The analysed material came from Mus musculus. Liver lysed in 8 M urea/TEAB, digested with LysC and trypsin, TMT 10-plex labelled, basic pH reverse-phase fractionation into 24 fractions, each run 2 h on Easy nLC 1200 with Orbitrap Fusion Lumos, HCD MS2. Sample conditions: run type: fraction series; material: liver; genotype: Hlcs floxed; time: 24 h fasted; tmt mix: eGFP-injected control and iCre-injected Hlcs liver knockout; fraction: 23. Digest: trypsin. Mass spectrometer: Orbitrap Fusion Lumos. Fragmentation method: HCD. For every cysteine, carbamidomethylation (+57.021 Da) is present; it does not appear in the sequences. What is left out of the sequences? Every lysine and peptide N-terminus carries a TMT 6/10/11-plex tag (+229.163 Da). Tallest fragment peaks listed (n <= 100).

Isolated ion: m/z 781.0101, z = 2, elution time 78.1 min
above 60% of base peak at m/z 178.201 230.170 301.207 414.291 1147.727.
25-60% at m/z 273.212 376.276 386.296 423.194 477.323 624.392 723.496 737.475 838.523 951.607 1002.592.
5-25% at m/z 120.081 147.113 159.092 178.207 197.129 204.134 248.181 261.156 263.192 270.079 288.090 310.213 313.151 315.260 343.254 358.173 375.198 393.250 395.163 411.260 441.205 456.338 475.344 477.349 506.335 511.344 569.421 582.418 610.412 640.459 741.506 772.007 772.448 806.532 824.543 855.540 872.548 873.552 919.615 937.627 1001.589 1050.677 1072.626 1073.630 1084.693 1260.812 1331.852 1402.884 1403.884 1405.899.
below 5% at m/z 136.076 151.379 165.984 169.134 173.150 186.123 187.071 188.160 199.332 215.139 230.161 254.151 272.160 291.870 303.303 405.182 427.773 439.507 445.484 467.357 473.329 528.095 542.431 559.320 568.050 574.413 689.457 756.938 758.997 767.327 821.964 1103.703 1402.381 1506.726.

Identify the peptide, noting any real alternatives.
ALPVLTLFTK - confident

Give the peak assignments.
* 376.28 = y1
* 477.32 = y2
* 624.39 = y3
* 737.48 = y4
* 838.52 = y5
* 951.61 = y6
* 1050.68 = y7
* 1147.73 = y8
* 1260.81 = y9
* 301.21 = b1
* 414.29 = b2
* 511.34 = b3
* 610.41 = b4
* 723.50 = b5
* 824.54 = b6
* 937.63 = b7
* 1084.69 = b8
* 806.53 = b6-H2O
* 919.62 = b7-H2O
* 273.21 = a1
* 386.30 = a2
* 582.42 = a4
* 772.01 = parent-H2O++
* 169.13 = int PV-CO
* 197.13 = int PV
* 215.14 = int LT
* 310.21 = int LPV
* 411.26 = int PVLT
* 120.08 = imm. F
* 230.17 = intact tag

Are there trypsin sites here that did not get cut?
Zero.

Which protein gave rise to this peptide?
Glutaredoxin-like protein C5orf63 homolog (Q9CWB7), residues 28 to 37.

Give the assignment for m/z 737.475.
m/z 737.475 is identified as y4, representing the last 4 residues (LFTK), charge 1+.